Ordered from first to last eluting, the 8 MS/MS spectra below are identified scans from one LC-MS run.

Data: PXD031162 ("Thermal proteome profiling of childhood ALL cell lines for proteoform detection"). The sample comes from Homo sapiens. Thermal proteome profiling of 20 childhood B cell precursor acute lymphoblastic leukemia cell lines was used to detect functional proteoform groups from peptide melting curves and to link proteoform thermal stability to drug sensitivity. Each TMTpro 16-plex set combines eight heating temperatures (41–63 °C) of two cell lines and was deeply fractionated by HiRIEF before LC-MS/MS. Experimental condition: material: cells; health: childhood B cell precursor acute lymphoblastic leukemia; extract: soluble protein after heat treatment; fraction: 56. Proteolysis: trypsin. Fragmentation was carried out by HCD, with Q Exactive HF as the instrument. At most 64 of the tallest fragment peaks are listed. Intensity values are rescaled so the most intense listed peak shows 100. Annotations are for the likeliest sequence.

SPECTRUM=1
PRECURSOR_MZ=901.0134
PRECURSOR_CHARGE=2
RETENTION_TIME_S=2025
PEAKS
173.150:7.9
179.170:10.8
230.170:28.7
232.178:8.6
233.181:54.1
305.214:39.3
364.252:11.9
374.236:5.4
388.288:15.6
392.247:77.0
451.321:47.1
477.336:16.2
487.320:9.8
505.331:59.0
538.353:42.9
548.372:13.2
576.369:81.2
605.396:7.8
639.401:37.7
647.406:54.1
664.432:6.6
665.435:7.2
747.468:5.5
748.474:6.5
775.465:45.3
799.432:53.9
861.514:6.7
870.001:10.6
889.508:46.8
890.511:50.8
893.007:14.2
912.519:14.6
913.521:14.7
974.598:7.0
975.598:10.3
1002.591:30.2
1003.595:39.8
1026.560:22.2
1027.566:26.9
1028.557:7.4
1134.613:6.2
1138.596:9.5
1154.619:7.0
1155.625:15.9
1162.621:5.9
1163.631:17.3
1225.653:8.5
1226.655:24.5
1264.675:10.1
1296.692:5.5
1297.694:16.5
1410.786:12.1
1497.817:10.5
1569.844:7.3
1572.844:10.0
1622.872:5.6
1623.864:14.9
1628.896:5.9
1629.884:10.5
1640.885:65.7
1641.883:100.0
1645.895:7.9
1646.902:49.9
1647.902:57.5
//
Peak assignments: y1 +K(+304.21) 451.32 | y2 +S 538.35 | y3 +T 639.40 | y4 +C(+57.02) 799.43 | y5 +I 912.52 | y6 +N 1026.56 | y7 +Q 1154.62 | y8 +A 1225.65 | y9 +A 1296.69 | b1 +(+304.21)-S 392.25 | b2 +L 505.33 | b3 +A 576.37 | b4 +A 647.41 | b5 +Q 775.47 | b6 +N 889.51 | b7 +I 1002.59 | b8 +C(+57.02) 1162.62 | b2-H2O 487.32 | a1 364.25 | a2 477.34 | a3 548.37 | a5 747.47 | a6 861.51 | a7 974.60 | intact tag 305.21 | b6 isotope 890.51 | y5 isotope 913.52 | y6 isotope 1027.57
Rank 1: (+304.21)-SLAAQNIC(+57.02)TSK(+304.21)
Assignment confidence: secure
Other contenders: none
Mods: a TMTpro tag on the N-terminus, carbamidomethylation on C8 and a TMTpro tag on K11 | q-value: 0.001 | Specificity: one end was not made by the enzyme

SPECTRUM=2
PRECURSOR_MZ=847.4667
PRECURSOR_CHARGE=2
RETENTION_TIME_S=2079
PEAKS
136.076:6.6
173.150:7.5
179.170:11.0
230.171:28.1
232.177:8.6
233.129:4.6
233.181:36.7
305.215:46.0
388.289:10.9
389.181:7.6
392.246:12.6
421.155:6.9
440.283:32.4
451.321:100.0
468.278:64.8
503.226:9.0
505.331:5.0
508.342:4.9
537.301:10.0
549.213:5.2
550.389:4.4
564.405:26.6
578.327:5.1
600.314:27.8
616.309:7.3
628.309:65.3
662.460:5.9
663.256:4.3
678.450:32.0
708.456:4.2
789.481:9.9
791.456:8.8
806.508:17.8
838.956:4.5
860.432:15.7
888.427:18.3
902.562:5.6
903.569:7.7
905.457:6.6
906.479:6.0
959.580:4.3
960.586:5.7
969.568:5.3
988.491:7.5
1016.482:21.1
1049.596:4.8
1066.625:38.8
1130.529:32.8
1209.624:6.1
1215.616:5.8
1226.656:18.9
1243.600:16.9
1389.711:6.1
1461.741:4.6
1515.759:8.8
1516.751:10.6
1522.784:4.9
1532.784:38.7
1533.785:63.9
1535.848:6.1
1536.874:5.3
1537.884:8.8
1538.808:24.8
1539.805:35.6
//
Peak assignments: y1 +K(+304.21) 451.32 | y2 +I 564.41 | y3 +N 678.45 | y4 +Q 806.51 | y5 +Y 969.57 | y6 +P 1066.63 | y7 +C(+57.02) 1226.66 | b1 +(+304.21)-Y 468.28 | b2 +C(+57.02) 628.31 | b4 +PY 888.43 | b5 +Q 1016.48 | b6 +N 1130.53 | y4-NH3 789.48 | y6-NH3 1049.60 | y7-NH3 1209.62 | a1 440.28 | a2 600.31 | a4 860.43 | a5 988.49 | precursor-NH3++ 838.96 | internal PYQ 389.18 | internal C(+57.02)PY 421.16 | internal PYQN 503.23 | internal C(+57.02)PYQ 549.21 | internal PYQNI 616.31 | immonium Y 136.08 | intact tag 305.22
Rank 1: (+304.21)-YC(+57.02)PYQNIK(+304.21)
Assignment confidence: secure
Other contenders: none
Mods: a TMTpro tag on the N-terminus, carbamidomethylation on C2 and a TMTpro tag on K8 | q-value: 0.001

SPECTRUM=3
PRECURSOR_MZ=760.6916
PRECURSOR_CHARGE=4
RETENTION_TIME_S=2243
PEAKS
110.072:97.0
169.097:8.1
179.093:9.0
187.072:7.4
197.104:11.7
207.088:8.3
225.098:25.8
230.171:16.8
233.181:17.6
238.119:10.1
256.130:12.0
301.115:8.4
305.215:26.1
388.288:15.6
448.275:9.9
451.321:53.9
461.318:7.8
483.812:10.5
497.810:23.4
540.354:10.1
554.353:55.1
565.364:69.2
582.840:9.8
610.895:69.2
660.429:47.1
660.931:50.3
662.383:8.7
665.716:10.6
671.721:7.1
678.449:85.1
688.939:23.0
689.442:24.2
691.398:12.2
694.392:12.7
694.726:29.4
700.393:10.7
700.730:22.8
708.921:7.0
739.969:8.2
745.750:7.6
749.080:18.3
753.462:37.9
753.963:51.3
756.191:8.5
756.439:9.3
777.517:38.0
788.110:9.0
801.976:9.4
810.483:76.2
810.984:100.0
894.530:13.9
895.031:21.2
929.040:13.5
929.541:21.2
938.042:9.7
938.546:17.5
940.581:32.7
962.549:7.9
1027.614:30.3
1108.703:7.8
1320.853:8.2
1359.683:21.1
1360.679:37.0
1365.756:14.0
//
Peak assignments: y1 +K(+304.21) 451.32 | y2 +N 565.36 | y3 +L 678.45 | y4 +V 777.52 | y5 +Y 940.58 | y6 +S 1027.61 | y7++ +H 582.84 | b1 +(+304.21)-R 461.32 | b5++ 448.28 | b6++ +V 497.81 | b7++ +I 554.35 | b8++ +L 610.90 | b9++ +V 660.43 | b10++ +G 688.94 | b11++ +E 753.46 | b12++ +N 810.48 | b14++ +PA 894.53 | b15++ +S 938.04 | b17+++ +HS 700.39 | b2-H2O 540.35 | b12-NH3++ 801.98 | b15-H2O++ 929.04 | precursor-NH3++++ 756.19 | internal PA 169.10 | internal GE 187.07 | internal SH-CO 197.10 | internal SH-H2O 207.09 | internal SH 225.10 | internal PAS-H2O 238.12 | internal PAS 256.13 | internal GEN 301.12 | immonium H 110.07 | intact tag 305.22 | b9++ isotope 660.93 | b10++ isotope 689.44 | b17+++ isotope 700.73 | b11++ isotope 753.96 | precursor-NH3++++ isotope 756.44 | b12++ isotope 810.98 | b14++ isotope 895.03 | b15-H2O++ isotope 929.54 | b15++ isotope 938.55
Rank 1: (+304.21)-RPHLSVILVGENPASHSYVLNK(+304.21) picked at isotope +1
Assignment confidence: secure
Other contenders: none
Mods: a TMTpro tag on the N-terminus and a TMTpro tag on K22 | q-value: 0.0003

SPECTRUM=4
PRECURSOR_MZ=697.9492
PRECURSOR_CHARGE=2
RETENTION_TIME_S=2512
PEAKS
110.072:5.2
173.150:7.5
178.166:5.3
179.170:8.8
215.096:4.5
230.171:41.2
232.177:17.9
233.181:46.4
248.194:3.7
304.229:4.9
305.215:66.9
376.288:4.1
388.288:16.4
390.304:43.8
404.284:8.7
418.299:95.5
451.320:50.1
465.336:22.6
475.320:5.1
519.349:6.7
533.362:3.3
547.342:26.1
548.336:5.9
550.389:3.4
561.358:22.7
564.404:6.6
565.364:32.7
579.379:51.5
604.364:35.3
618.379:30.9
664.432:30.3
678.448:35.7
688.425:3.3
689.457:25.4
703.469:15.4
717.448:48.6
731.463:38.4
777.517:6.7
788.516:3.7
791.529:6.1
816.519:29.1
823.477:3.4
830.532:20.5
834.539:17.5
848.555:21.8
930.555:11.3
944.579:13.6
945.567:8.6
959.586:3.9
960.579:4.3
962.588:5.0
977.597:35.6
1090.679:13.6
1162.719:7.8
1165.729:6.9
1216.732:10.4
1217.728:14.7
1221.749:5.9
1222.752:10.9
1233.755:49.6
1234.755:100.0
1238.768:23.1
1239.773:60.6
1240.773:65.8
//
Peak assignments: y1 +K(+304.21) 451.32 | y2 +N 565.36 | y3 +V 664.43 | y4 +I 777.52 | y5 +G 834.54 | y6 +E(+14.02) 977.60 | b1 +(+304.21)-L 418.30 | b2 +E(+14.02) 561.36 | b3 +G 618.38 | b4 +I 731.46 | b5 +V 830.53 | b6 +N 944.58 | y2-NH3 548.34 | y6-H2O 959.59 | y6-NH3 960.58 | a1 390.30 | a2 533.36 | a4 703.47 | intact tag 305.22
Rank 1: (+304.21)-LE(+14.02)GIVNK(+304.21)
Assignment confidence: probable
Other contenders: none
Mods: a TMTpro tag on the N-terminus, methylation on E2 and a TMTpro tag on K7 | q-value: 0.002

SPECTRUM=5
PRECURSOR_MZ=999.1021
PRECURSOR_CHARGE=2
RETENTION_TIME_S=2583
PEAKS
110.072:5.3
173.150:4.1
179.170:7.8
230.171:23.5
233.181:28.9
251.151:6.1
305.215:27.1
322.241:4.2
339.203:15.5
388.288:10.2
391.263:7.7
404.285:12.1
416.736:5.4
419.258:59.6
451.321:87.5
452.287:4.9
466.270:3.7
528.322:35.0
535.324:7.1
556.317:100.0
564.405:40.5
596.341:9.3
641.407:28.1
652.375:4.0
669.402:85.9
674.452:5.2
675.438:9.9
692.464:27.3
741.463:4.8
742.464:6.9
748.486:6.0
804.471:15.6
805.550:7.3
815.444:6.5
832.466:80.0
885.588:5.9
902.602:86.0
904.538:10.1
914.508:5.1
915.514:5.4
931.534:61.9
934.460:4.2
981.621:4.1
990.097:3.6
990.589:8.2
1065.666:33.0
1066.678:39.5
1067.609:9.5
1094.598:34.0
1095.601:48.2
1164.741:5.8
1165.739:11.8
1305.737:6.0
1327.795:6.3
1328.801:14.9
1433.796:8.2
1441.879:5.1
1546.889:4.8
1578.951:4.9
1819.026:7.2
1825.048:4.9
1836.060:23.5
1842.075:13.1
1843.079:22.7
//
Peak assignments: y1 +K(+304.21) 451.32 | y2 +L 564.41 | y3 +Q 692.46 | y4 +L 805.55 | y5 +P 902.60 | y6 +Y 1065.67 | y7 +V 1164.74 | y8 +Y 1327.80 | b1 +(+304.21)-N 419.26 | b2 +H 556.32 | b3 +L 669.40 | b4 +Y 832.47 | b5 +V 931.53 | b5++ 466.27 | b6 +Y 1094.60 | y3-H2O 674.45 | y3-NH3 675.44 | b3-NH3 652.38 | b4-NH3 815.44 | b5-NH3 914.51 | a1 391.26 | a2 528.32 | a3 641.41 | a4 804.47 | internal HL 251.15 | internal PLQ 339.20 | internal PLQL 452.29 | immonium H 110.07 | intact tag 305.22 | b5-NH3 isotope 915.51 | y6 isotope 1066.68 | b6 isotope 1095.60 | y7 isotope 1165.74 | y8 isotope 1328.80
Rank 1: (+304.21)-NHLYVYPLQLK(+304.21) picked at isotope +1
Assignment confidence: secure
Other contenders: none
Mods: a TMTpro tag on the N-terminus and a TMTpro tag on K11 | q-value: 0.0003

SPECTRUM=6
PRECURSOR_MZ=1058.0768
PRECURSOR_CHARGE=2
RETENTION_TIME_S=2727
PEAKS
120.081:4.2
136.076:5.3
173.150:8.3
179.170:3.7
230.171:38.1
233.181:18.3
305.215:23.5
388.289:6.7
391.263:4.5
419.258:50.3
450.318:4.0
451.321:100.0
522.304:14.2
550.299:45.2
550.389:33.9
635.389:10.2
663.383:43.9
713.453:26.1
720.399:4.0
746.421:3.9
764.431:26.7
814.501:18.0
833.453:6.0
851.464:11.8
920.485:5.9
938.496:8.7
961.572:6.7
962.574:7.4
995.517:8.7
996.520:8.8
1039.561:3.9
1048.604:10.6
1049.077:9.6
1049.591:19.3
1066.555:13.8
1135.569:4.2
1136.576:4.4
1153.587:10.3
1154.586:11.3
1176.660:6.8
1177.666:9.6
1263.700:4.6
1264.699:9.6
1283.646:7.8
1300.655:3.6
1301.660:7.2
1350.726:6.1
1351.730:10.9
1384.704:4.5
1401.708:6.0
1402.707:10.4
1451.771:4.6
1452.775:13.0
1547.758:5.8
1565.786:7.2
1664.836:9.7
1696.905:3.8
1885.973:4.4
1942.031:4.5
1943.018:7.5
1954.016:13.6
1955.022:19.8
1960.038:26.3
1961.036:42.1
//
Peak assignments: y1 +K(+304.21) 451.32 | y2 +V 550.39 | y3 +Y 713.45 | y4 +T 814.50 | y5 +F 961.57 | y6 +S 1048.60 | y8 +GA 1176.66 | y9 +S 1263.70 | y10 +S 1350.73 | y11 +T 1451.77 | b1 +(+304.21)-N 419.26 | b2 +M 550.30 | b3 +L 663.38 | b4 +T 764.43 | b5 +S 851.46 | b6 +S 938.50 | b7 +G 995.52 | b8 +A 1066.56 | b9 +S 1153.59 | b10 +F 1300.66 | b11 +T 1401.71 | b4-H2O 746.42 | b5-H2O 833.45 | b6-H2O 920.49 | b9-H2O 1135.57 | a1 391.26 | a2 522.30 | a3 635.39 | immonium F 120.08 | immonium Y 136.08 | intact tag 305.22 | y5 isotope 962.57 | b7 isotope 996.52 | b9-H2O isotope 1136.58 | b9 isotope 1154.59 | y8 isotope 1177.67 | y9 isotope 1264.70 | b10 isotope 1301.66 | y10 isotope 1351.73 | b11 isotope 1402.71 | y11 isotope 1452.78
Rank 1: (+304.21)-NMLTSSGASFTYVK(+304.21) picked at isotope +1
Assignment confidence: secure
Other contenders: none
Mods: a TMTpro tag on the N-terminus and a TMTpro tag on K14 | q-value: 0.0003

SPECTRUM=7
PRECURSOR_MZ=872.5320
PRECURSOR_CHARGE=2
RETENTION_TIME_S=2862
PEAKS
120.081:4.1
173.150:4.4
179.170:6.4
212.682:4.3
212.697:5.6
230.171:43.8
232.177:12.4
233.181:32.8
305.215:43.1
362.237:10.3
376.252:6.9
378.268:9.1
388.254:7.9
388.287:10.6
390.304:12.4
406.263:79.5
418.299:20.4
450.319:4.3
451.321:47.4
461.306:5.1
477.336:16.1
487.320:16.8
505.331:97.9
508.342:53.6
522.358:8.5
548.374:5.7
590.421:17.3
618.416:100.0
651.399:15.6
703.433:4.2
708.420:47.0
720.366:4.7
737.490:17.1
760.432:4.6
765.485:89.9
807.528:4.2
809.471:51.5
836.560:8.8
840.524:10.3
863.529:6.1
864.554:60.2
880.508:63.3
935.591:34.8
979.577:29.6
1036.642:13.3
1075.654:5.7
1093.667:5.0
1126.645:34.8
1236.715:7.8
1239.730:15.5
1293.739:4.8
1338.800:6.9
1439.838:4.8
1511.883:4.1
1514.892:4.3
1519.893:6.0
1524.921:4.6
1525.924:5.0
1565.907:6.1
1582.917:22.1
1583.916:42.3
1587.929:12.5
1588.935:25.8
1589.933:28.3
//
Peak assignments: y1 +K(+304.21) 451.32 | y2 +G 508.34 | y3 +E(+14.02) 651.40 | y4 +G 708.42 | y5 +T 809.47 | y6 +A 880.51 | y7 +V 979.58 | y8 +F 1126.65 | y9 +I 1239.73 | y10 +V 1338.80 | b1 +(+304.21)-T 406.26 | b2 +V 505.33 | b3 +I 618.42 | b4 +F 765.49 | b5 +V 864.55 | b6 +A 935.59 | b7 +T 1036.64 | b8 +G 1093.67 | b9 +E(+14.02) 1236.72 | b10 +G 1293.74 | b2-H2O 487.32 | b8-H2O 1075.65 | a1 378.27 | a2 477.34 | a3 590.42 | a4 737.49 | a5 836.56 | precursor-H2O++ 863.53 | immonium F 120.08 | intact tag 305.22
Rank 1: (+304.21)-TVIFVATGE(+14.02)GK(+304.21)
Assignment confidence: probable
Other contenders: none
Mods: a TMTpro tag on the N-terminus, methylation on E9 and a TMTpro tag on K11 | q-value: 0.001

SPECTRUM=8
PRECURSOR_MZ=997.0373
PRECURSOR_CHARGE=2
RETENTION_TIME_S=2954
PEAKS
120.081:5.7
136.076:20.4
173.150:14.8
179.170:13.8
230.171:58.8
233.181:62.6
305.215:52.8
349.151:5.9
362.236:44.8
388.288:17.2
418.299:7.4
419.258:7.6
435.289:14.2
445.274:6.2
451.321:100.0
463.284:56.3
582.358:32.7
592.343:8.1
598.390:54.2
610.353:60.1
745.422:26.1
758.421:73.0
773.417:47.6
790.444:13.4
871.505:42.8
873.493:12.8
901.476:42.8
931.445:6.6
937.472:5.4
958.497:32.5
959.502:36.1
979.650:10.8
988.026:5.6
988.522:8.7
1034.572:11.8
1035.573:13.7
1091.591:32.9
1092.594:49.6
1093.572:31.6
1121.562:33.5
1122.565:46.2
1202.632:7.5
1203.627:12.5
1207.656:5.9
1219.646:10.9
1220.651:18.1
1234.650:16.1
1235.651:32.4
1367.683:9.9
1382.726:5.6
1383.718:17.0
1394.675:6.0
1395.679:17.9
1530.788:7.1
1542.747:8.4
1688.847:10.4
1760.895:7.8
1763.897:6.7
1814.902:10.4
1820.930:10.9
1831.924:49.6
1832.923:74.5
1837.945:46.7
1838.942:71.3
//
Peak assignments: y1 +K(+304.21) 451.32 | y2 +F 598.39 | y3 +C(+57.02) 758.42 | y4 +L 871.51 | y5 +Y 1034.57 | y6 +G 1091.59 | y7 +Q 1219.65 | b1 +(+304.21)-G 362.24 | b2 +T 463.28 | b3 +F 610.35 | b4 +Y 773.42 | b5 +Q 901.48 | b6 +G 958.50 | b7 +Y 1121.56 | b8 +L 1234.65 | b9 +C(+57.02) 1394.68 | y7-NH3 1202.63 | b2-H2O 445.27 | b3-H2O 592.34 | a2 435.29 | a3 582.36 | a4 745.42 | a7 1093.57 | precursor-NH3++ 988.03 | internal YQG 349.15 | immonium F 120.08 | immonium Y 136.08 | intact tag 305.22 | b6 isotope 959.50 | precursor-NH3++ isotope 988.52 | y5 isotope 1035.57 | y6 isotope 1092.59 | b7 isotope 1122.57 | y7-NH3 isotope 1203.63 | y7 isotope 1220.65 | b8 isotope 1235.65 | b9 isotope 1395.68
Rank 1: (+304.21)-GTFYQGYLC(+57.02)FK(+304.21) picked at isotope +1
Assignment confidence: secure
Other contenders: none
Mods: a TMTpro tag on the N-terminus, carbamidomethylation on C9 and a TMTpro tag on K11 | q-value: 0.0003